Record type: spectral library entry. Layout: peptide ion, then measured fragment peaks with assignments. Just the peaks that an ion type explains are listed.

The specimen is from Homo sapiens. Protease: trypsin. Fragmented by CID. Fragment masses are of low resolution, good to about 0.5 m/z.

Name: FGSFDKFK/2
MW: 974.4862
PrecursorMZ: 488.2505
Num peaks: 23
205.10 8 b2
292.32 6 b3
294.27 6 y2
377.42 11 y6-H2O^2+
386.40 17 y6^2+
404.39 4 y3-H2O
414.97 21 y7^2+
422.37 23 y3
423.30 7 y3 iso1
479.42 100 p-H2O^2+
537.33 8 y4
554.29 21 b5
555.28 4 b5 iso1
682.44 5 b6
684.51 10 y5
685.55 4 y5 iso1
753.46 3 y6-H2O
771.55 18 y6
772.59 8 y6 iso1
810.61 3 y7-H2O
828.62 13 y7
829.57 19 b7
830.58 8 b7 iso1
Confidence: 99%